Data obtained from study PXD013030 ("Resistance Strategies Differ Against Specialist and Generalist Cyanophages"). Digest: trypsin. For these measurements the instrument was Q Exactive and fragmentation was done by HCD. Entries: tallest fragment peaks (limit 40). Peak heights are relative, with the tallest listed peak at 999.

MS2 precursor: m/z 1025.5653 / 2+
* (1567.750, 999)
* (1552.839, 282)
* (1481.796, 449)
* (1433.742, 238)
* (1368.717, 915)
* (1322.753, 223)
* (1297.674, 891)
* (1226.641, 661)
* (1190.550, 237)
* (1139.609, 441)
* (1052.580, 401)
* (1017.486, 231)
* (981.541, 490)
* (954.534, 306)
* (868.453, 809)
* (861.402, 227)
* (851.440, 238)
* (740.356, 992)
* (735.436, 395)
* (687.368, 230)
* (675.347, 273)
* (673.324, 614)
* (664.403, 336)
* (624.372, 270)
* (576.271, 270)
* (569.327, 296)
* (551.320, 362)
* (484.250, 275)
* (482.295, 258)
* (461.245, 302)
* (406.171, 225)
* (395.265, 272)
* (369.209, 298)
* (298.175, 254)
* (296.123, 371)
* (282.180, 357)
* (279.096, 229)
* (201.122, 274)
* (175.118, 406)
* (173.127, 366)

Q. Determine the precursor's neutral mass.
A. 2049.116 Da, the result of (m/z minus 1.00728) times 2.

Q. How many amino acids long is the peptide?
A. Number of residues: 20.

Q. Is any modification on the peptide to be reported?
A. No.

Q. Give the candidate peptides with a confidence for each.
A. TVSPLALAASSAIKPVTFNY, very strong, 99%

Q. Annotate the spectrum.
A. 740.356 is y6, 1368.717 is y13, 1297.674 is y12, 868.453 is y7, 1226.641 is y11, 981.541 is y8, 1481.796 is y14, 1139.609 is y10, 1052.580 is y9, 735.436 is b8-H2O, 296.123 is y2, 173.127 is a2, 551.320 is b6-H2O, 282.180 is internal PLA, 664.403 is b7-H2O, 369.209 is internal SPLA, 569.327 is b6, 1552.839 is y15, 201.122 is b2, 395.265 is internal PLAL, 298.175 is internal SPL, 851.440 is y7-NH3, 279.096 is y2-NH3

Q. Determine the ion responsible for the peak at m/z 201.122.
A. The ion at m/z 201.122 is b2, corresponding to the first 2 residues (TV), charge 1+.

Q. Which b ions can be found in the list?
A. b2 and b6.

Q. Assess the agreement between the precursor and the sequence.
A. The error is +0.7 ppm, given a calculated m/z of 1025.5646.